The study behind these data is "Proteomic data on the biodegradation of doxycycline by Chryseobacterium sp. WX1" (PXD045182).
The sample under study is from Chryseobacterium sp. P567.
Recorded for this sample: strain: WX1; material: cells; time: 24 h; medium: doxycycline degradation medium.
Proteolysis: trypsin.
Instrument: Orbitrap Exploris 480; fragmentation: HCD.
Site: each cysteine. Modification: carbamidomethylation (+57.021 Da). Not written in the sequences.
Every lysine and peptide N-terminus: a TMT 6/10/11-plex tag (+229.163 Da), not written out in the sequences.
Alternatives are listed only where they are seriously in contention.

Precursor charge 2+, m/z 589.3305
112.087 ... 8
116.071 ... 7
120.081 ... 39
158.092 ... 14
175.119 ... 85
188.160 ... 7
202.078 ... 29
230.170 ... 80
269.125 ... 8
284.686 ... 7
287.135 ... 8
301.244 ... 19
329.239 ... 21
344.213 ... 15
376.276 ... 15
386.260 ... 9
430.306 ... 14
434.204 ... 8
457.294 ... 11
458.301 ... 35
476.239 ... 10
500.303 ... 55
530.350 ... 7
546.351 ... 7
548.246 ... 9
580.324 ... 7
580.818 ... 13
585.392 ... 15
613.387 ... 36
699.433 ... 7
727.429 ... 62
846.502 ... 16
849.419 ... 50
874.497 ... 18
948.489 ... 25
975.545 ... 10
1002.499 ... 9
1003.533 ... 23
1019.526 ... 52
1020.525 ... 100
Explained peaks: 175.119 -> y1+ | 849.419 -> y7+ | 329.239 -> b1+ | 386.260 -> b2+ | 500.303 -> b3+ | 613.387 -> b4+ | 727.429 -> b5+ | 874.497 -> b6+ | 1003.533 -> b7+ | 158.092 -> y1-NH3+ | 287.135 -> y2-NH3+ | 434.204 -> y3-NH3+ | 548.246 -> y4-NH3+ | 301.244 -> a1+ | 585.392 -> a4+ | 699.433 -> a5+ | 846.502 -> a6+ | 975.545 -> a7+ | 580.324 -> p-H2O++ | 580.818 -> p-NH3++ | 112.087 -> imm. R-NH3 | 120.081 -> imm. F | 230.170 -> whole tag
Peptide call: VGNINFER (99%)
Molecular formula: C49[13C]4H85N14[15N]O15; Mass error: +0.9 ppm; Share of listed intensity explained: 63%; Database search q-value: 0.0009; Residues the ladder does not order: none